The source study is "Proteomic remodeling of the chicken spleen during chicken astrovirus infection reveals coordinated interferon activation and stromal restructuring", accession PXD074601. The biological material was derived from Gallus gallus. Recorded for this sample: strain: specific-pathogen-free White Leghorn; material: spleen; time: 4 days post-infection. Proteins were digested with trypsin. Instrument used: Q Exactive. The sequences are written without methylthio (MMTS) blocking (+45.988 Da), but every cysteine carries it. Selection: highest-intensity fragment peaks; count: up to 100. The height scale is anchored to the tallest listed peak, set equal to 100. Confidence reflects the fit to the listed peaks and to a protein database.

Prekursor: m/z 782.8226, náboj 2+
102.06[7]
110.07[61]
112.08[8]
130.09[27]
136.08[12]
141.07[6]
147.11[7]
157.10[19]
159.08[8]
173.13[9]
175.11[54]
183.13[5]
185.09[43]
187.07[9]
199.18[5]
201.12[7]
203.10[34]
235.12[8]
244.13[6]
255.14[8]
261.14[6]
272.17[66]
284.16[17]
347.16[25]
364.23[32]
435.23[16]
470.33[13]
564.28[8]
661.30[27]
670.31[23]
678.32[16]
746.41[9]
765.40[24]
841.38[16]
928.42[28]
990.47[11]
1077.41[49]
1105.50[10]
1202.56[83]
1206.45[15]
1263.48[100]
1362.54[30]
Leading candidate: TTVGECSYNEYPR
ID confidence: 99%
Lower-ranked matches: nothing close
Formula: C65H97N17O24S2; Precursor error: -1.7 ppm; Intensity explained: 51%; Bond coverage: 10 of 12; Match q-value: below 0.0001; Species: Gallus gallus; Order not fixed by the main ion series: P12-R13
Assigned peaks: 272.17 -> y2, 435.23 -> y3, 564.28 -> y4, 678.32 -> y5, 841.38 -> y6, 928.42 -> y7, 1077.41 -> y8, 1206.45 -> y9, 1263.48 -> y10, 1362.54 -> y11, 203.10 -> b2, 255.14 -> y2-NH3, 185.09 -> b2-H2O, 284.16 -> b3-H2O, 157.10 -> internal VG, 187.07 -> internal GE, 102.06 -> Imm-E, 136.08 -> Imm-Y
Probably co-isolated: LIHPDEDISLEER (2+, m/z 783.39): 364.23 -> b3, 746.41 -> y6, 990.47 -> y8, 1105.50 -> y9, 1202.56 -> y10